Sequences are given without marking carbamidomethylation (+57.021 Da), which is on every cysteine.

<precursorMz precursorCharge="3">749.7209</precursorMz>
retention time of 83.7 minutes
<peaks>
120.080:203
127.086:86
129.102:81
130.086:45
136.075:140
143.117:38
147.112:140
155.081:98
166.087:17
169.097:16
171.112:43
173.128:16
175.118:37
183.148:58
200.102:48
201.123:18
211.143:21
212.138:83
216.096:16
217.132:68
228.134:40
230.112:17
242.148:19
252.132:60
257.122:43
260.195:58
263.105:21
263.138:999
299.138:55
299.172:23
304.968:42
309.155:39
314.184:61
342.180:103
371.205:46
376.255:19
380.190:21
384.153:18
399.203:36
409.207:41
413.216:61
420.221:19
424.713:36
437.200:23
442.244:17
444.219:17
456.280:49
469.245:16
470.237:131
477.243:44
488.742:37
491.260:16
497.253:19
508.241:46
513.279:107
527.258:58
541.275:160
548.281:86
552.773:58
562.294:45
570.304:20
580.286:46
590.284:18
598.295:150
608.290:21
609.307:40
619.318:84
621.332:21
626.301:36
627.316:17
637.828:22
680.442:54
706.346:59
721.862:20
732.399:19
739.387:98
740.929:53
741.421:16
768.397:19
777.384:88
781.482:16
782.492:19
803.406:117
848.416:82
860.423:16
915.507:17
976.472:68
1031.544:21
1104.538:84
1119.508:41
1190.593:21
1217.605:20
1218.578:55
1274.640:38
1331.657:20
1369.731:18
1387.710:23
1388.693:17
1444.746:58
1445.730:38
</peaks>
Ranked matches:
1) GPPGPAAASAAQQLGLGPPFAGAPF (prob. 99%)
PTMs: none
Calculated mass: 2246.1484 Da
Precursor mass error: -3.3 ppm
Explained intensity: 56%
Cleavages seen: 18 of 24
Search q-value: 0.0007
Organism: Mus musculus
Precursor neutral mass: 2246.141 Da
Specificity: one end was not made by the enzyme
Identified fragments:
166.087: y1
263.138: y2
609.307: y6
803.406: y8
860.423: y9
155.081: b2
252.132: b3
309.155: b4
477.243: b6
548.281: b7
619.318: b8
706.346: b9
777.384: b10
848.416: b11
976.472: b12
1104.538: b13
1217.605: b14
1274.640: b15
1387.710: b16
1444.746: b17
1369.731: b16-H2O
127.086: a2
143.117: int. LG-CO
169.097: int. PA
171.112: int. LG
200.102: int. AQ
228.134: int. GLG
230.112: int. AAS
242.148: int. QL
257.122: int. QQ
299.172: int. QLG
342.180: int. PPF
399.203: int. GPPF
413.216: int. PPFA
420.221: int. PPGPA
444.219: int. PFAGA
470.237: int. PPFAG
491.260: int. PPGPAA
541.275: int. PPFAGA
120.080: imm(F)

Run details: organism=Mus musculus. Sample details: material: male germ cells; fraction: fraction 5. Digestion of the proteins employed trypsin. Recorded with HCD fragmentation (instrument: Q Exactive HF).